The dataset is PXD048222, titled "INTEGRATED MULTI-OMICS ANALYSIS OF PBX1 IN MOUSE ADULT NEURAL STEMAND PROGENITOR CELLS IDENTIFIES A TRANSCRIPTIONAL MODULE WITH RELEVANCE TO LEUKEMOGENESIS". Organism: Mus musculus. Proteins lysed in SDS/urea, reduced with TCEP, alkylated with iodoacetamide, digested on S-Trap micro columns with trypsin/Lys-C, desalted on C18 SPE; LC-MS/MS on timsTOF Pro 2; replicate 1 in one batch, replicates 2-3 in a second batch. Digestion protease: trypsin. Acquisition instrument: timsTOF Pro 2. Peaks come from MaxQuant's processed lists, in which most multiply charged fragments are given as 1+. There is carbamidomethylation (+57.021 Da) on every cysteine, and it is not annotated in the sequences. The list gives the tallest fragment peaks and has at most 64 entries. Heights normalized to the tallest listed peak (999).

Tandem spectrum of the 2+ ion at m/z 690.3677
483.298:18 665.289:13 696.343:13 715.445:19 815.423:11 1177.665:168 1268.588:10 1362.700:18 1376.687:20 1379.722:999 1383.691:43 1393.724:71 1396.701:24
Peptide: SDPDHLAELVKR (highly likely)
Theoretical neutral mass: 1378.7205 Da
Matched intensity: 85%
Bond coverage: 3 of 11
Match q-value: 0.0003
From protein: Unconventional myosin-VI (Myo6, Q64331)
Residues: 772-783
Protein's organism: Mus musculus
Residues the ladder does not order: S1-D2, P3-D4, H5-L6, A7-R12
Fragment matches:
715.445 y6
483.298 y8(2+)
1177.665 y10
665.289 b6
1379.722 parent